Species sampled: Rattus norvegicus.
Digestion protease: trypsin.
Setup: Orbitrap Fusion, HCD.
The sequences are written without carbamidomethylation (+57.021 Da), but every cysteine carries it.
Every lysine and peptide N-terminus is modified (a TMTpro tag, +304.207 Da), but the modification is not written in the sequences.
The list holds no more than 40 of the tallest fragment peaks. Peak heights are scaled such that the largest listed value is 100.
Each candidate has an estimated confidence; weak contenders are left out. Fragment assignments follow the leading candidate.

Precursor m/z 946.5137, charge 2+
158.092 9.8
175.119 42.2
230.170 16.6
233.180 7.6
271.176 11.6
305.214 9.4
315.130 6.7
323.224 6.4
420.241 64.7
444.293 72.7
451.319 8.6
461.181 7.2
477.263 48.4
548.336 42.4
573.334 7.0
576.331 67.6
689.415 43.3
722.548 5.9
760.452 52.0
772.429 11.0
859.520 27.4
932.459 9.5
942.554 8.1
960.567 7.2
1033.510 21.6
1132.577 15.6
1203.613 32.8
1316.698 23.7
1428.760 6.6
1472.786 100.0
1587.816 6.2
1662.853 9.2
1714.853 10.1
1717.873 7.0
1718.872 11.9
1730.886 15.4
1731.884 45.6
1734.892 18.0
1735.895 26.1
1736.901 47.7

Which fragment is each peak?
{"y1 +R": 175.119, "y4 +GVI": 444.293, "y5 +E": 573.334, "y7 +AQ": 772.429, "y8 +C": 932.459, "y9 +T": 1033.510, "y10 +V": 1132.577, "y11 +A": 1203.613, "y12 +L": 1316.698, "y14 +GV": 1472.786, "b1 +D": 420.241, "b2 +G": 477.263, "b3 +V": 576.331, "b4 +L": 689.415, "b5 +A": 760.452, "b6 +V": 859.520, "b7 +T": 960.567, "y1-NH3": 158.092, "y2-NH3": 271.176, "b7-H2O": 942.554, "a3": 548.336, "internal QEG": 315.130, "internal TCAQ": 461.181, "cleaved tag": 305.214}

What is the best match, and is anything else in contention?
DGVLAVTCAQEGVIR
Posterior probability: 99%